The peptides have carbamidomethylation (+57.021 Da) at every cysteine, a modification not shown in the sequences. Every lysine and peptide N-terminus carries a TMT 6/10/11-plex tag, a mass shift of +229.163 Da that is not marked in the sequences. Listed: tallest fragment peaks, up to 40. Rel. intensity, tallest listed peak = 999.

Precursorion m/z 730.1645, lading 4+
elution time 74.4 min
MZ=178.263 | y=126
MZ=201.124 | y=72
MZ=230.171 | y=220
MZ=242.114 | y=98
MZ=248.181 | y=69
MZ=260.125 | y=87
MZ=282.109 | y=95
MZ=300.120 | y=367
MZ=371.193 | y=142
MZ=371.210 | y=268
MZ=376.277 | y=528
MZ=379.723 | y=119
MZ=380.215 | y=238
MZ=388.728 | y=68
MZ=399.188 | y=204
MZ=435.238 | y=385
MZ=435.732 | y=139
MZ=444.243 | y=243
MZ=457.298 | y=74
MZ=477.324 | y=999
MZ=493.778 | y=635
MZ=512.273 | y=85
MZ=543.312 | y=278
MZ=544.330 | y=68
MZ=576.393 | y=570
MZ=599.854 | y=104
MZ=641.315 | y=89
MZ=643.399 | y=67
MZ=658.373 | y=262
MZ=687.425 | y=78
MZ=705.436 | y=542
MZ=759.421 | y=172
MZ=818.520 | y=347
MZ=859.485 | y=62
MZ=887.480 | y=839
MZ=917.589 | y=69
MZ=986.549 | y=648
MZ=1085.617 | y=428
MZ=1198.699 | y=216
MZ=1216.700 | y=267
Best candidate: LNSNTQVVLLSATMPSDVLEVTK
Certainty: 0.99
Could also be: none
Chemical formula: C122[13C]8H223N29[15N]2O41S; Error: +1.4 ppm; Neutral mass: 2916.629 Da; Order taken from the database: L1-N2, L10-M14, P15-D17
Fragment assignments: int LS at 201.124 | cleaved tag at 230.171 | int SAT-H2O at 242.114 | int SAT at 260.125 | int PSD-H2O at 282.109 | int PSD at 300.120 | y1 at 376.277 | int PSDV at 399.188 | b2 at 457.298 | y2 at 477.324 | int PSDVL at 512.273 | b3 at 544.330 | y3 at 576.393 | y9-H2O^2 at 599.854 | int PSDVLE at 641.315 | b4 at 658.373 | y4-H2O at 687.425 | y4 at 705.436 | b5 at 759.421 | y5 at 818.520 | a6 at 859.485 | b6 at 887.480 | y6 at 917.589 | b7 at 986.549 | b8 at 1085.617 | b9 at 1198.699 | y9 at 1216.700

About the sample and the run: Sample origin: Cricetulus griseus. Recorded for this sample: tmt channels: CHO-K1-IgG cells, CHL-YN-IgG cells, lung tissue (triplicates); fraction: 12. Digest: trypsin. Fragmentation: HCD; instrument: Orbitrap Fusion Lumos.